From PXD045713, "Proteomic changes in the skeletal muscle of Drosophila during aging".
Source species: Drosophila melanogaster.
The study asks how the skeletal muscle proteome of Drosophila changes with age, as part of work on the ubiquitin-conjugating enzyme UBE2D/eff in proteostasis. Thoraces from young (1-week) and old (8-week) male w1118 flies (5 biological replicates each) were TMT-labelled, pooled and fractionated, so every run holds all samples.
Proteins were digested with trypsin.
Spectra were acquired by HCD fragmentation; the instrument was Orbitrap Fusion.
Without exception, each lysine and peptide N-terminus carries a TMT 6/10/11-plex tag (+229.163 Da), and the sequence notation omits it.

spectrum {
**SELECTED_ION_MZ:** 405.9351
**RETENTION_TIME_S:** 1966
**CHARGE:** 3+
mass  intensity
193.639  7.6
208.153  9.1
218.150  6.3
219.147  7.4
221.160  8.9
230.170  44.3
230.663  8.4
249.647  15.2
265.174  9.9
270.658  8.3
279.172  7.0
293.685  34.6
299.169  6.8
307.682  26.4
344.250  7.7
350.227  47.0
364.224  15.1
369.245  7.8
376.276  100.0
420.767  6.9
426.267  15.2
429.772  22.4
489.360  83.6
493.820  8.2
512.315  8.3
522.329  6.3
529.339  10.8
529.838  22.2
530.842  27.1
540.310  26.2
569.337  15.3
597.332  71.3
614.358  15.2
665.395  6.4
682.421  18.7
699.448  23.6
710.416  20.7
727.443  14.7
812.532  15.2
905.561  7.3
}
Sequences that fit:
* RGNGLLK | 99%
Elemental formula: C48[13C]8H100N14[15N]2O13
Precursor error: -2.5 ppm
Intensity explained: 61%
Backbone bonds with an ion: 5 of 6
Protein match: Small ribosomal subunit protein uS9 (RpS16, Q9W237)
Position in protein: 29-35
Organism: Drosophila melanogaster
Observed mass: 1214.783 Da
Order not fixed by the main ion series: G2-N3
Annotation: 193.639 b1++, 230.170 intact tag, 270.658 b3-NH3++, 279.172 b3++, 299.169 b4-NH3++, 307.682 b4++, 364.224 b5++, 376.276 y1, 420.767 b6++, 426.267 b2-NH3, 489.360 y2, 529.339 a3, 540.310 b3-NH3, 597.332 b4-NH3, 614.358 b4, 699.448 a5, 710.416 b5-NH3, 727.443 b5